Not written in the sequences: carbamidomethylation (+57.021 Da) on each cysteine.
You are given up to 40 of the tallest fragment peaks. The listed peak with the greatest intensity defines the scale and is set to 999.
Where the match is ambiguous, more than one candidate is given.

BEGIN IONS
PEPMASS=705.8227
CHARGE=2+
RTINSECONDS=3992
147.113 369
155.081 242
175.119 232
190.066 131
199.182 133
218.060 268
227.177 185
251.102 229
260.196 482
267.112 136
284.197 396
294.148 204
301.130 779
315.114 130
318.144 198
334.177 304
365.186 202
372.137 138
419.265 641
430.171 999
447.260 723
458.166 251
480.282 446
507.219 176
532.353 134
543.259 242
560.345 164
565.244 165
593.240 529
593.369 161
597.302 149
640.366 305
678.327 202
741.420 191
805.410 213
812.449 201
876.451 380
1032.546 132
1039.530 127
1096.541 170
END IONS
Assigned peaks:
876.451	y8
147.113	y1
640.366	y6-CH4SO
218.060	b2
805.410	y7
294.148	y2
365.186	y3
812.449	y8-CH4SO
318.144	int(PGY)
741.420	y7-CH4SO
1096.541	y10
597.302	y11²⁺
372.137	b4
190.066	a2
315.114	b3
1039.530	y9
Match: CGPGYATPLEAM(+15.99)K - confident
PTMs: oxidation on M12
Calculated monoisotopic mass: 1409.6319 Da
Intensity explained: 29%
From protein: Methanethiol oxidase (Selenbp1, Q8VIF7)
Position in protein: 8-20
Organism: Rattus norvegicus
Measured neutral mass: 1409.631 Da
Order not fixed by the main ion series: C1-G2, T7-E10

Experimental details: The sample under study is from Rattus norvegicus. Sample conditions: strain: Sprague-Dawley; material: liver; treatment: disulfiram; dose: 100 mg/kg body weight; medium: standard diet; time: 12 weeks. Proteolysis: trypsin. The mass spectrometer used was Q Exactive, with HCD as the fragmentation method.